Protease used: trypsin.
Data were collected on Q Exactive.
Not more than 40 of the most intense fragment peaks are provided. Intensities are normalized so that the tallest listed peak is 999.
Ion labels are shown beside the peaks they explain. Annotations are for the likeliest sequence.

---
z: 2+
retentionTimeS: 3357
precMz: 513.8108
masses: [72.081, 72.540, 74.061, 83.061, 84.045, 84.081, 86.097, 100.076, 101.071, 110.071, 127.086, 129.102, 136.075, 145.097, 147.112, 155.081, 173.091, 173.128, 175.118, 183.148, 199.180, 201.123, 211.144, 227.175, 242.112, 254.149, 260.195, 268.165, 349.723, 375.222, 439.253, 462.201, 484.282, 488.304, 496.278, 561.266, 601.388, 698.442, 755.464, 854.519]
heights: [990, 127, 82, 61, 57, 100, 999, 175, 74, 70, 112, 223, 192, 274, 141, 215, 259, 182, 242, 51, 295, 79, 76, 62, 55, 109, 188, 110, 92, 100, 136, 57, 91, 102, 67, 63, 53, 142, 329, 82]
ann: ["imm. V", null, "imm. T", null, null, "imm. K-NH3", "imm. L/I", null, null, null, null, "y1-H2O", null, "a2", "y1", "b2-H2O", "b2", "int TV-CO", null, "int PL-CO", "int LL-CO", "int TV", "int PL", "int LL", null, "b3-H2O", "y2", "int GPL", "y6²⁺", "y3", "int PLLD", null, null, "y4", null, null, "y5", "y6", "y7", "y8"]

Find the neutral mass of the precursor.
1025.607 Da, which is the difference m/z − 1.00728 multiplied by 2.

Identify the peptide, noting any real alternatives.
1. ATVGPLLDLK 99%